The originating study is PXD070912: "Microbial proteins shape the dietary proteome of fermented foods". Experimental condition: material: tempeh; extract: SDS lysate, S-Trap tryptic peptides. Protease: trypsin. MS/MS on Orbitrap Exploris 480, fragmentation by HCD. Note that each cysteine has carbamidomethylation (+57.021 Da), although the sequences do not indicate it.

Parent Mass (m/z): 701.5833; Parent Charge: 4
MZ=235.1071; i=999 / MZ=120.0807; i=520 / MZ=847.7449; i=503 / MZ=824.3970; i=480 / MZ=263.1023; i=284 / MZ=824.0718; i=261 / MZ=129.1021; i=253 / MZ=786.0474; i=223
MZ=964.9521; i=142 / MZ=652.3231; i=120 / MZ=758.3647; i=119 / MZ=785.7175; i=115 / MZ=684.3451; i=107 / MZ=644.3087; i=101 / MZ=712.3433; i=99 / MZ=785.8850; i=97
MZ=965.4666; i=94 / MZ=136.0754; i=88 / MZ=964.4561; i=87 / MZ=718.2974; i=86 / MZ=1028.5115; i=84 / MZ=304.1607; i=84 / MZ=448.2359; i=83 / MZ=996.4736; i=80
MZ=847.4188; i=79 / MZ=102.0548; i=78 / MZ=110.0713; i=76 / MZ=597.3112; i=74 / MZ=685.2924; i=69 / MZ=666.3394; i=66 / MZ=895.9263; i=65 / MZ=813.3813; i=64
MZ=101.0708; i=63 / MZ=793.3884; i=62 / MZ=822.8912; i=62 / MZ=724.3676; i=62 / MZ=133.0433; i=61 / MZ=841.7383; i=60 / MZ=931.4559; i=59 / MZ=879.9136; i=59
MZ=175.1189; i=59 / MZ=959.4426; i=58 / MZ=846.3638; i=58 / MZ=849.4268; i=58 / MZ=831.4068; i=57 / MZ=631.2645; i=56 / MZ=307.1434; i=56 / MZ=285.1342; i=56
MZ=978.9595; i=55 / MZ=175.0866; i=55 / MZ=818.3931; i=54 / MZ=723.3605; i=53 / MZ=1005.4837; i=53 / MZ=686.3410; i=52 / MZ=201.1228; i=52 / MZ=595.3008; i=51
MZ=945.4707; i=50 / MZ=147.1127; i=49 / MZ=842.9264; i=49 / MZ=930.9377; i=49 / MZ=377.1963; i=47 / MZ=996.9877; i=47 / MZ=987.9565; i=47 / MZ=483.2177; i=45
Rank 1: DFADGELKDELFCIRFPSIENCK, probability 0.90
PTMs: only the fixed ones; Precursor error: +1.7 ppm; Intensity explained: 54%; Bonds covered: 10 of 22; Order not fixed by the main ion series: D1-F2, G5-L7, D9-L11, C13-F16, P17-N21
Fragment ions: 102.0548 is E immonium | 120.0807 is F immonium | 129.1021 is y1-H2O | 133.0433 is C(cam) immonium | 147.1127 is y1 | 201.1228 is int SI | 235.1071 is a2 | 263.1023 is b2 | 307.1434 is y2 | 712.3433 is y11 2+ | 785.7175 is y19 3+ | 785.8850 is y12 2+ | 786.0474 is y19 3+ isotope | 824.0718 is y20 3+ | 847.7449 is y21 3+ | 964.4561 is y15 2+ | 964.9521 is y15 2+ isotope | 978.9595 is b16 2+ | 1028.5115 is y16 2+
Looks chimeric with: HFLAQSFNTNEDIAEKLQSPDDER, 4+, precursor 701.83. Ions: 175.1189 is y1 | 285.1342 is b2 | 304.1607 is y2 | 597.3112 is b5 | 631.2645 is y5 | 684.3451 is b6 | 718.2974 is y6 | 846.3638 is y7 | 959.4426 is y8